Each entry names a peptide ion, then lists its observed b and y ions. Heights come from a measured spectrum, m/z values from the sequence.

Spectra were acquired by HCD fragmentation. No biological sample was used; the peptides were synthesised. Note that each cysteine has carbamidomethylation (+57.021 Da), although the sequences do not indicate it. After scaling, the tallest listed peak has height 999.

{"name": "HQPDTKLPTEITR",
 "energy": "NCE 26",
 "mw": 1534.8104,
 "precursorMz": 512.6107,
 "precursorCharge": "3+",
 "x": [175.119, 266.125, 276.167, 354.177, 358.701, 389.251, 410.719, 415.243, 459.246, 478.204, 479.290, 509.769, 518.293, 529.814, 574.291, 579.252, 587.327, 619.341, 630.833, 635.854, 699.883, 707.347, 716.394, 820.431, 829.478, 957.573],
 "intensity": [25, 503, 10, 49, 552, 38, 227, 135, 24, 158, 17, 8, 60, 238, 9, 72, 19, 117, 8, 703, 27, 159, 999, 74, 148, 12],
 "ann": ["y1", "b2", "y2", "b6(2+)", "y6(2+)", "y3", "b7(2+)", "y7(2+)", "b8(2+)", "b4", "y8(2+)", "b9(2+)", "y4", "y9(2+)", "b10(2+)", "b5", "y10(2+)", "y5", "b11(2+)", "y11(2+)", "y12(2+)", "b6", "y6", "b7", "y7", "y8"]}

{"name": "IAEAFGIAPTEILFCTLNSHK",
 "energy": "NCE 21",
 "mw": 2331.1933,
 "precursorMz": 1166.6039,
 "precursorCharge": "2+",
 "x": [314.171, 485.247, 532.277, 589.298, 699.378, 702.382, 773.419, 859.409, 872.459, 900.969, 974.503, 1006.477, 1010.022, 1074.543, 1093.551, 1100.562, 1119.562, 1559.789, 1630.826, 1743.910, 1800.931],
 "intensity": [66, 78, 135, 218, 61, 478, 740, 68, 75, 122, 197, 137, 140, 202, 73, 74, 137, 999, 662, 59, 128],
 "ann": ["b3", "y4", "b5", "b6", "y6", "b7", "b8", "y7", "y15(2+)", "y16(2+)", "y17(2+)", "y8", "y18(2+)", "y19(2+)", "b20(2+)", "b11", "y9", "y13", "y14", "y15", "y16"]}

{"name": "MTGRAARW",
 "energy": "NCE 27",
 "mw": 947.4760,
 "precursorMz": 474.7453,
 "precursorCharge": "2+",
 "x": [205.097, 233.095, 330.190, 358.701, 372.700, 409.225, 432.235, 446.218, 503.272, 588.292],
 "intensity": [388, 265, 31, 135, 999, 59, 94, 121, 300, 150],
 "ann": ["y1", "b2", "y5(2+)", "y6(2+)", "b7(2+)", "y7(2+)", "y3", "b4", "y4", "b6"]}

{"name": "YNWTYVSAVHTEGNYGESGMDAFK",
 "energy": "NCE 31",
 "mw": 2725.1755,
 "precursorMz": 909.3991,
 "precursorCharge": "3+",
 "x": [147.113, 278.114, 294.181, 365.218, 464.193, 480.245, 565.241, 668.307, 755.339, 821.844, 871.378, 884.382, 941.403, 950.413, 999.947, 1081.478, 1104.467, 1132.002, 1404.574, 1505.621, 1642.680],
 "intensity": [205, 999, 298, 346, 150, 150, 116, 185, 293, 282, 100, 110, 360, 304, 182, 163, 154, 184, 164, 280, 246],
 "ann": ["y1", "b2", "y2", "y3", "b3", "y4", "b4", "y6", "y7", "y15(2+)", "y16(2+)", "y8", "y9", "y18(2+)", "y19(2+)", "y20(2+)", "y10", "y21(2+)", "y13", "y14", "y15"]}

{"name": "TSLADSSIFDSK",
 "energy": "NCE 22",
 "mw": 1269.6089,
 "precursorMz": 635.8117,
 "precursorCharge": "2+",
 "x": [147.113, 189.087, 234.145, 302.171, 349.172, 373.208, 485.230, 488.235, 496.240, 541.772, 575.267, 585.288, 609.324, 662.299, 696.356, 775.383, 783.388, 898.415, 922.452, 969.452, 1037.479, 1082.536, 1124.511, 1169.568],
 "intensity": [30, 432, 147, 291, 132, 317, 8, 172, 207, 569, 50, 112, 85, 26, 169, 35, 335, 814, 32, 999, 52, 463, 11, 36],
 "ann": ["y1", "b2", "y2", "b3", "y3", "b4", "y9(2+)", "b5", "y4", "y10(2+)", "b6", "y11(2+)", "y5", "b7", "y6", "b8", "y7", "y8", "b9", "y9", "b10", "y10", "b11", "y11"]}

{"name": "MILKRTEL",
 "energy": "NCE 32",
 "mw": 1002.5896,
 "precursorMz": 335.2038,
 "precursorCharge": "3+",
 "x": [132.102, 245.132, 323.698, 362.192, 380.240, 436.782, 518.293, 646.388, 743.460, 759.472],
 "intensity": [124, 22, 85, 7, 171, 25, 201, 999, 8, 609],
 "ann": ["y1", "b2", "y5(2+)", "y3", "y6(2+)", "y7(2+)", "y4", "y5", "b6", "y6"]}

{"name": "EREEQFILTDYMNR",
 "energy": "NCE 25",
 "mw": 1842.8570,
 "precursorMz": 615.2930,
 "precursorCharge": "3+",
 "x": [175.119, 286.151, 289.162, 292.136, 336.651, 400.174, 410.185, 415.194, 420.202, 456.716, 466.727, 523.269, 544.236, 573.793, 583.266, 631.307, 672.295, 698.293, 799.340, 819.363, 912.424, 932.447, 1025.508, 1045.531, 1261.606],
 "intensity": [68, 17, 84, 12, 82, 123, 310, 20, 172, 66, 209, 100, 38, 82, 429, 31, 346, 527, 999, 988, 735, 632, 74, 134, 16],
 "ann": ["y1", "b2", "y2", "y4(2+)", "b5(2+)", "y6(2+)", "b6(2+)", "b3", "y3", "y7(2+)", "b7(2+)", "b8(2+)", "b4", "b9(2+)", "y4", "b10(2+)", "b5", "y5", "y6", "b6", "y7", "b7", "y8", "b8", "b10"]}

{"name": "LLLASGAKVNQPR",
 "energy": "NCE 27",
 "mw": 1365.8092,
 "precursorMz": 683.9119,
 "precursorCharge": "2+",
 "x": [175.119, 227.175, 272.172, 340.259, 400.230, 411.297, 435.251, 478.767, 514.273, 514.286, 555.350, 570.828, 613.342, 626.387, 627.370, 741.437, 754.482, 812.474, 853.551, 869.495, 956.527, 1027.564, 1095.652, 1140.648],
 "intensity": [54, 455, 111, 258, 44, 85, 61, 155, 520, 520, 33, 999, 240, 46, 167, 137, 41, 111, 69, 377, 526, 385, 62, 206],
 "ann": ["y1", "b2", "y2", "b3", "y3", "b4", "y8(2+)", "y9(2+)", "y4", "y10(2+)", "b6", "y11(2+)", "y5", "b7", "y12(2+)", "y6", "b8", "y7", "b9", "y8", "y9", "y10", "b11", "y11"]}

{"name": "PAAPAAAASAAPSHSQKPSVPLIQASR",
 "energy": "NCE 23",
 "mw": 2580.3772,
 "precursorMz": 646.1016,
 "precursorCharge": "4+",
 "x": [169.097, 175.119, 240.134, 333.188, 337.187, 392.737, 408.224, 442.272, 461.247, 479.261, 516.627, 534.314, 550.298, 566.957, 574.331, 577.988, 598.362, 599.980, 601.667, 621.336, 625.346, 629.812, 632.331, 654.357, 670.025, 678.036, 687.415, 693.842, 701.715, 705.907, 707.720, 708.367, 725.394, 749.073, 757.889, 774.436, 779.405, 781.424, 784.468, 805.103, 806.416, 828.782, 850.442, 866.479, 899.466, 901.997, 937.516, 981.032, 1016.550, 1052.069, 1067.621],
 "intensity": [471, 28, 828, 33, 18, 513, 50, 17, 92, 92, 28, 98, 141, 16, 81, 265, 21, 87, 87, 76, 52, 28, 47, 163, 77, 73, 35, 39, 79, 64, 32, 70, 77, 34, 53, 47, 74, 999, 419, 376, 25, 62, 94, 523, 107, 157, 95, 105, 68, 37, 63],
 "ann": ["b2", "y1", "b3", "y3", "b4", "y7(2+)", "b5", "y8(2+)", "y4", "b6", "y14(3+)", "y10(2+)", "b7", "b19(3+)", "y5", "y16(3+)", "y11(2+)", "b20(3+)", "y17(3+)", "b8", "y18(3+)", "b15(2+)", "b21(3+)", "y19(3+)", "b22(3+)", "y20(3+)", "y6", "b16(2+)", "y21(3+)", "y13(2+)", "b23(3+)", "b9", "y22(3+)", "y23(3+)", "b17(2+)", "y14(2+)", "b10", "y24(3+)", "y7", "y25(3+)", "b18(2+)", "y26(3+)", "b11", "y16(2+)", "b20(2+)", "y17(2+)", "y18(2+)", "y19(2+)", "y20(2+)", "y21(2+)", "y10"]}

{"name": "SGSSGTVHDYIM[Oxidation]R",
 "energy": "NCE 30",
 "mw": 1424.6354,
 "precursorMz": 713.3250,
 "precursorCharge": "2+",
 "x": [145.061, 175.119, 232.093, 322.154, 376.146, 425.697, 435.238, 475.232, 477.194, 525.755, 554.266, 576.262, 597.782, 598.302, 641.298, 669.809, 713.321, 713.329, 828.348, 850.388, 949.456, 991.412, 1050.504, 1104.496, 1107.525, 1194.557, 1251.531],
 "intensity": [16, 33, 21, 15, 3, 34, 14, 19, 14, 20, 38, 14, 53, 67, 55, 21, 999, 999, 37, 137, 52, 17, 17, 16, 24, 10, 7],
 "ann": ["b2", "y1", "b3", "y2", "b5", "y6(2+)", "y3", "y7(2+)", "b6", "y8(2+)", "y9(2+)", "b7", "y10(2+)", "y4", "y11(2+)", "y12(2+)", "b8", "y5", "b9", "y6", "y7", "b10", "y8", "b11", "y9", "y10", "b12"]}

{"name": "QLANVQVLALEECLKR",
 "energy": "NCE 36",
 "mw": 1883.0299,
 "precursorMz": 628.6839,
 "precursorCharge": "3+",
 "x": [175.119, 242.150, 288.668, 303.214, 313.187, 353.189, 416.298, 417.711, 427.230, 474.253, 509.771, 526.298, 566.313, 576.329, 615.847, 654.357, 679.877, 705.371, 729.411, 753.425, 821.951, 834.414, 947.498, 1018.535, 1131.619, 1230.688, 1358.746],
 "intensity": [333, 107, 14, 71, 47, 15, 78, 45, 50, 180, 165, 62, 129, 234, 75, 75, 50, 464, 15, 51, 11, 714, 688, 999, 574, 247, 54],
 "ann": ["y1", "b2", "y4(2+)", "y2", "b3", "y5(2+)", "y3", "y6(2+)", "b4", "y7(2+)", "y8(2+)", "b5", "y9(2+)", "y4", "y10(2+)", "b6", "y11(2+)", "y5", "y12(2+)", "b7", "y14(2+)", "y6", "y7", "y8", "y9", "y10", "y11"]}

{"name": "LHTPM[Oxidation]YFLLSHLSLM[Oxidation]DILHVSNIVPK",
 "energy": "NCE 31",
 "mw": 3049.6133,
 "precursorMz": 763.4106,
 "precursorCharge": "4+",
 "x": [147.113, 244.166, 251.150, 352.198, 447.264, 453.713, 640.352, 657.393, 747.921, 756.461, 791.437, 847.979, 893.520, 900.482, 934.164, 966.473, 1019.502, 1023.015],
 "intensity": [47, 999, 720, 363, 41, 33, 29, 37, 30, 52, 49, 90, 118, 157, 55, 35, 51, 52],
 "ann": ["y1", "y2", "b2", "b3", "y8(2+)", "b7(2+)", "y17(3+)", "y6", "y13(2+)", "y7", "y14(2+)", "y15(2+)", "y8", "y23(3+)", "y24(3+)", "b16(2+)", "b8", "b17(2+)"]}

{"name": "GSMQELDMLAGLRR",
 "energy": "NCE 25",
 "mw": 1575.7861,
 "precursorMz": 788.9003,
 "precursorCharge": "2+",
 "x": [175.119, 276.101, 404.160, 408.747, 466.261, 501.326, 522.803, 533.202, 572.363, 587.324, 646.286, 651.353, 685.447, 716.874, 761.313, 816.487, 892.354, 931.514, 1005.438, 1044.598, 1076.475, 1173.641, 1402.682],
 "intensity": [304, 18, 55, 602, 63, 65, 221, 135, 49, 34, 100, 52, 39, 52, 435, 999, 37, 56, 30, 32, 35, 24, 178],
 "ann": ["y1", "b3", "b4", "y7(2+)", "y8(2+)", "y4", "y9(2+)", "b5", "y5", "y10(2+)", "b6", "y11(2+)", "y6", "y12(2+)", "b7", "y7", "b8", "y8", "b9", "y9", "b10", "y10", "b13"]}